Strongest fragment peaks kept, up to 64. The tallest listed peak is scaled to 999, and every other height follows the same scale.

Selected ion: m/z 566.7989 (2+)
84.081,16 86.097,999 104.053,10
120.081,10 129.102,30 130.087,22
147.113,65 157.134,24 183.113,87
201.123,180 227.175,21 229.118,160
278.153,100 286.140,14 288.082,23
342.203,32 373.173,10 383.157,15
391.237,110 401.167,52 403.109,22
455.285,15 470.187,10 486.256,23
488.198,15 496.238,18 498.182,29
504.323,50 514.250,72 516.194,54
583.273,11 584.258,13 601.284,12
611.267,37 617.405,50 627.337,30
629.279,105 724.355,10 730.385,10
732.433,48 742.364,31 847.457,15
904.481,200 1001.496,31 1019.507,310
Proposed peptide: IDGDDLLIMK, probability 0.99
Mods: none; Calculated mass: 1131.5846 Da; Precursor mass error: -1.2 ppm; Backbone bonds with an ion: 9 of 9; Precursor neutral mass: 1131.583 Da
Assignments:
imm. K-17	84.081
imm. L/I	86.097
imm. M	104.053
y1-18	129.102
y1-17	130.087
y1	147.113
a2	201.123
internal LL	227.175
b2	229.118
y2	278.153
b3	286.140
internal DGD	288.082
internal DLL	342.203
a4	373.173
b4-18	383.157
y3	391.237
b4	401.167
internal DGDD	403.109
internal DLLI	455.285
a5	488.198
b5-18	498.182
y4	504.323
b5	516.194
a6	601.284
b6-18	611.267
y5	617.405
b6	629.279
b7-18	724.355
y6	732.433
b7	742.364
y7	847.457
y8	904.481
y9-18	1001.496
y9	1019.507

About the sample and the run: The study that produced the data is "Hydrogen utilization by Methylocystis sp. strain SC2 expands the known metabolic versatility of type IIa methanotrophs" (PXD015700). The specimen is from Methylocystis hydrogenophila. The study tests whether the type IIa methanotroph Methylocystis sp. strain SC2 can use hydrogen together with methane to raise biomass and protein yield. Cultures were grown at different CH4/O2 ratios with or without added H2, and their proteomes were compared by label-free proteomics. Sample conditions: strain: SC2; material: cells. Enzymatic digestion was performed using trypsin. MS used: Q Exactive.